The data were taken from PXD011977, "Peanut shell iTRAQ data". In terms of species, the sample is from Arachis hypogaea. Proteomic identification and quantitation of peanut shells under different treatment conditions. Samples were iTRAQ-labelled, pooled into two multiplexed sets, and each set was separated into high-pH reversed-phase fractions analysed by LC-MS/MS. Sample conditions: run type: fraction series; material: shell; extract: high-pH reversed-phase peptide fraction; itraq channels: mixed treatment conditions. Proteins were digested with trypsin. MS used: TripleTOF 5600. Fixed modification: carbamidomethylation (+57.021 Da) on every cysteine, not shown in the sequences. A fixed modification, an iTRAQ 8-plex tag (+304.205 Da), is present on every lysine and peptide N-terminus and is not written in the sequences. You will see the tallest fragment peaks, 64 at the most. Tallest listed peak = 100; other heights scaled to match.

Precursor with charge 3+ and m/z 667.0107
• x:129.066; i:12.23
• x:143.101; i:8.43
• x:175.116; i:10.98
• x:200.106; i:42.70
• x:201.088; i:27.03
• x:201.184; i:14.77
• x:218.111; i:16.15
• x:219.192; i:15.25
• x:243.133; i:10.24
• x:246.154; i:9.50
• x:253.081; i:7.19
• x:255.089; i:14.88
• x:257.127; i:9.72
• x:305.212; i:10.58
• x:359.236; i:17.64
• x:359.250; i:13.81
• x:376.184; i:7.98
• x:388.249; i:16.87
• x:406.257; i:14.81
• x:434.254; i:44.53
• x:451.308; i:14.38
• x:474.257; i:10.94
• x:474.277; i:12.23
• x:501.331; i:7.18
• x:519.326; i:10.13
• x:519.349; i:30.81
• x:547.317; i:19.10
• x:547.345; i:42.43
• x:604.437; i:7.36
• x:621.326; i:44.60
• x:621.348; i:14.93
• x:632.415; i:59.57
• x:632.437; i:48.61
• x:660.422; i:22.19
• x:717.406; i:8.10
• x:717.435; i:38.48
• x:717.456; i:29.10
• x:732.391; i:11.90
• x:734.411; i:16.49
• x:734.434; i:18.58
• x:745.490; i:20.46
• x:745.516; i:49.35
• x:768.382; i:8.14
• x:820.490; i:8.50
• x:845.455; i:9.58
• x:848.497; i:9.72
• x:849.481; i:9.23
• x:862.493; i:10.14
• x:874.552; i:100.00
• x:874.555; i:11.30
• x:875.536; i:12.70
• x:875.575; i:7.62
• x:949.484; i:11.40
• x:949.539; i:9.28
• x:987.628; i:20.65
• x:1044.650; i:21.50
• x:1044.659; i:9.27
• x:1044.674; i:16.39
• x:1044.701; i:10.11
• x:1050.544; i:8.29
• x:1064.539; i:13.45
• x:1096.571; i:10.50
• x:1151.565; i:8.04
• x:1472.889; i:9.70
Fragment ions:
| m/z | ion |
|---|---|
| 175.116 | y1 |
| 246.154 | y2 |
| 359.236 | y3 |
| 621.326 | y5 |
| 734.411 | y6 |
| 862.493 | y7 |
| 1064.539 | y9 |
| 1151.565 | y10 |
| 434.254 | b1 |
| 547.345 | b2 |
| 660.422 | b3 |
| 717.435 | b4 |
| 848.497 | b5 |
| 1050.544 | b7 |
| 717.406 | y6-NH3 |
| 845.455 | y7-NH3 |
| 406.257 | a1 |
| 519.349 | a2 |
| 632.437 | a3 |
| 820.490 | a5 |
| 376.184 | internal LFD |
| 305.212 | cleaved tag |
Potential peptides:
* ELLGMSDSQLFDIAR, confident
PTMs: only the fixed ones
Molecular formula: C80[13C]7H143N22[15N]O28S
Share of listed intensity explained: 36%
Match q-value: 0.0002
Neutral mass: 1998.010 Da